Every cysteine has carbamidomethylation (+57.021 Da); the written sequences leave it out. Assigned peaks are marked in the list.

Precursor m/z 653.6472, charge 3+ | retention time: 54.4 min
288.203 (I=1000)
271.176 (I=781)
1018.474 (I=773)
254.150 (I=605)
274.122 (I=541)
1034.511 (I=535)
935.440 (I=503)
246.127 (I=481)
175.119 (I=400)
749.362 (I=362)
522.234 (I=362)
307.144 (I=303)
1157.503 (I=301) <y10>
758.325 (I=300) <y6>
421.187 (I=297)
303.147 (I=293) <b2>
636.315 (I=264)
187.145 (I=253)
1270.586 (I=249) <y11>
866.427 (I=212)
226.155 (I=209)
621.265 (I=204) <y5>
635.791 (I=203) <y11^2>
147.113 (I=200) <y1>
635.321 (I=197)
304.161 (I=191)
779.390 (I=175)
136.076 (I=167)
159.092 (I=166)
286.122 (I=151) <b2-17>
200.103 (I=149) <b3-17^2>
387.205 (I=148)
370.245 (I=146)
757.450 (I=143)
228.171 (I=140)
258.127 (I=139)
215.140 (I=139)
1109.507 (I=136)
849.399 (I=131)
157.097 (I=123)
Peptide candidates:
1. MK[Carbamyl]ICILGDQVHCDQAK, weak, 40%
Observed mass: 1957.920 Da

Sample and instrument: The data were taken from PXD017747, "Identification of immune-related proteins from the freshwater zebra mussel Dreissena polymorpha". The sample material stems from Dreissena polymorpha. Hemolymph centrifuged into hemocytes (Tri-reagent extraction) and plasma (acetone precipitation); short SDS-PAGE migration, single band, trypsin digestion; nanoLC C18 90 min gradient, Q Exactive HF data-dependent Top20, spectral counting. The digesting enzyme was trypsin. Analysis was carried out on Q Exactive HF.